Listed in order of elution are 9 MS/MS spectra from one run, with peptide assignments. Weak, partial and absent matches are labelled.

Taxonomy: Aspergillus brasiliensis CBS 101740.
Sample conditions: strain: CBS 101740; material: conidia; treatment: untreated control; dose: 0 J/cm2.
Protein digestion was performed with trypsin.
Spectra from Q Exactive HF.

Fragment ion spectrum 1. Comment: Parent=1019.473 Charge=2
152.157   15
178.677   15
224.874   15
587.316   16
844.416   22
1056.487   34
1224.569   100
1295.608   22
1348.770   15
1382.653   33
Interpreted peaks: 587.316 [y5], 844.416 [y8 +AGE], 1056.487 [y10 +PD], 1224.569 [y12 +PA], 1295.608 [y13 +A], 1382.653 [y14 +S]
Peptide: AEDTPAASAPAPDAGEPSVER (prob. 0.90)
Mods: none; Calculated mass: 2036.9287 Da; Species: Aspergillus brasiliensis

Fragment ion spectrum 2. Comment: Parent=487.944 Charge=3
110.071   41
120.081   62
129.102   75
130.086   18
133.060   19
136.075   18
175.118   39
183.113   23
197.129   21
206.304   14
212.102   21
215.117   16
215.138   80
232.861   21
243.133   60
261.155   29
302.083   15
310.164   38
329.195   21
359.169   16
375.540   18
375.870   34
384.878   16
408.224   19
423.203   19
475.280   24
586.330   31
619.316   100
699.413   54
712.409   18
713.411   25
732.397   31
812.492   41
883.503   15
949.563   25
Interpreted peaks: 175.118 [y1 +R], 329.195 [y3 +PG], 586.330 [y6 +VGT], 699.413 [y7 +L], 812.492 [y8 +I], 949.563 [y9 +H], 475.280 [y9²⁺], 215.117 [y2-NH3], 110.071 [Imm-H]
Peptide: LNDAVHILVGTPGR (prob. 0.90)
Mods: none; Calculated mass: 1460.8100 Da; Species: Aspergillus brasiliensis

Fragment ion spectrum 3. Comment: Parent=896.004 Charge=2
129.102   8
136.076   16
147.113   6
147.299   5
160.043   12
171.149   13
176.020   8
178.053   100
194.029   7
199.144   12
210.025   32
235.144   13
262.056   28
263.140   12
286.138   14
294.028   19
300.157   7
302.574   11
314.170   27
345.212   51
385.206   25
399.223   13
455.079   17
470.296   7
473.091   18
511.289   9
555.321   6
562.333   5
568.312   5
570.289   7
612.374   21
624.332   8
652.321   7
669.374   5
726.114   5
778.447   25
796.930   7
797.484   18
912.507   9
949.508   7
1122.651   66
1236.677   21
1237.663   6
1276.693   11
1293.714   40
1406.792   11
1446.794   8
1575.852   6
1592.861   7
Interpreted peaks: 147.113 [y1 +K], 345.212 [y3 +PT], 612.374 [y6 +GPI], 797.484 [y8 +GK], 912.507 [y9 +D], 1122.651 [y11 +PI], 1293.714 [y13 +GN], 1406.792 [y14 +L], 1592.861 [y16 +DA], 796.930 [y16²⁺], 199.144 [b2 +VV], 314.170 [b3 +D], 385.206 [b4 +A], 555.321 [b6 +LG], 1446.794 [b15], 129.102 [y1-H2O], 1276.693 [y13-NH3], 1575.852 [y16-NH3], 652.321 [b7-NH3], 171.149 [a2], 286.138 [VDA internal], 300.157 [DAL internal], 399.223 [VDAL internal], 511.289 [PIDGK internal], 568.312 [PIDGKG internal]
Peptide: VVDALGNPIDGKGPIPTK (prob. 0.99)
Mods: none; Calculated mass: 1789.9938 Da; Species: Aspergillus brasiliensis

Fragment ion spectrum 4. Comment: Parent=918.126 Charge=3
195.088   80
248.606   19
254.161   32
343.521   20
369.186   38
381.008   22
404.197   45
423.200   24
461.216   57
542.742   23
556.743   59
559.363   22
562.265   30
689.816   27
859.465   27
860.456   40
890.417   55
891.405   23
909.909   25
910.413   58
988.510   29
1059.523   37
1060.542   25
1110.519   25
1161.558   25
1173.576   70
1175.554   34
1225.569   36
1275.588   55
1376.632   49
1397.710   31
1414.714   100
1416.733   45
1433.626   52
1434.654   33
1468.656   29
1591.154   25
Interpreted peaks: 559.363 [y5], 859.465 [y8 +NGE], 988.510 [y9 +E], 1059.523 [y10 +A], 1173.576 [y11 +N], 1414.714 [y14 +GAI], 195.088 [b2 +GH], 423.200 [b4 +LD], 369.186 [b7²⁺ +NIS], 556.743 [b10²⁺ +NNM[Oxidation]], 1225.569 [b11 +L], 1397.710 [y14-NH3], 689.816 [b13-NH3²⁺]
Peptide: GHLDNISNNM[Oxidation]LIGAINAENGEANKVK (prob. 0.90)
Mods: oxidation on M10; Calculated mass: 2751.3610 Da; Species: Aspergillus brasiliensis

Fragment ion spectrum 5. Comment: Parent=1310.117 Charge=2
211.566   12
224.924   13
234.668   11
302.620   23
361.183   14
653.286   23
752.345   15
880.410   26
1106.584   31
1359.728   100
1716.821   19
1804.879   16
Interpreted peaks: 361.183 [y3 +GER], 752.345 [y6 +VYE], 880.410 [y7 +Q], 1106.584 [y9 +LI], 1359.728 [y12 +PGV], 653.286 [b6]
Peptide: SETFSTYSDNQPGVLIQVYEGER (prob. 0.90)
Mods: none; Calculated mass: 2618.2136 Da; Species: Aspergillus brasiliensis

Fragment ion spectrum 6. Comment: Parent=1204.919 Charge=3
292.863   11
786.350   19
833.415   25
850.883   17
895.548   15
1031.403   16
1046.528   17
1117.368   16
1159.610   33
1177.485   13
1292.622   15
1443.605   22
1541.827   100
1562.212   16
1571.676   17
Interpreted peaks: 833.415 [y7], 1046.528 [y9 +NV], 1159.610 [y10 +L], 1541.827 [y14], 1443.605 [b13], 1571.676 [b14 +Q]
Peptide: AITDC[Carbamidomethyl]GFEHPSEVQQVC[Carbamidomethyl]IPTAILNVDVLC[Carbamidomethyl]QAK (prob. 0.60)

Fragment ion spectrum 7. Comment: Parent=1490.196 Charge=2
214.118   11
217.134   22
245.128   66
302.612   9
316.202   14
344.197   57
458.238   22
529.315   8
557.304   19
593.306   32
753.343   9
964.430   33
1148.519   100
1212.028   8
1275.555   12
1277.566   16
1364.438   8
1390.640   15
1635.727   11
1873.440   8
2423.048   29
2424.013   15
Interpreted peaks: 593.306 [y4], 753.343 [y5 +C[Carbamidomethyl]], 964.430 [y7 +PN], 1148.519 [y9 +PS], 1277.566 [y10 +E], 1390.640 [y11 +L], 1635.727 [y13 +NM], 2423.048 [y21], 1212.028 [y21²⁺], 214.118 [b2 +NV], 458.238 [b4 +PF], 557.304 [b5 +V], 529.315 [a5], 217.134 [PF-CO internal], 245.128 [PF internal], 344.197 [VPF internal]
Peptide: NVPFVPISGFNGDNMLEPSPNC[Carbamidomethyl]PWYK (prob. 0.90)
Mods: carbamidomethylation on C22; Calculated mass: 2978.3731 Da; Species: Aspergillus brasiliensis

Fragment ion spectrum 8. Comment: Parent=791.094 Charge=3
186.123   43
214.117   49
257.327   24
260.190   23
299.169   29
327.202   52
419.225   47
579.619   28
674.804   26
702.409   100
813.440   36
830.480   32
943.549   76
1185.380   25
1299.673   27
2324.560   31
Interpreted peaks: 419.225 [y5], 702.409 [y8 +GLI], 830.480 [y9 +Q], 943.549 [y10 +L], 214.117 [b2 +NV], 327.202 [b3 +L], 813.440 [y9-NH3], 186.123 [a2], 299.169 [LQG internal]
Peptide: NVLMTGAGAGSIGAEVLQGLISGGAK (prob. 0.60)

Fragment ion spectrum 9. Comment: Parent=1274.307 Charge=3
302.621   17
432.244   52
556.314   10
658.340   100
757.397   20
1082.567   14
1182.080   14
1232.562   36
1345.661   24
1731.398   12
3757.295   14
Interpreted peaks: 432.244 [y4], 658.340 [y6 +PE], 757.397 [y7 +V], 1232.562 [y11], 1345.661 [y12 +L], 1182.080 [b21²⁺]
Peptide: TIM[Oxidation]PEEM[Oxidation]VQAFKPDYVAPLVALLC[Carbamidomethyl]SDIVPEPSTK (prob. 0.60)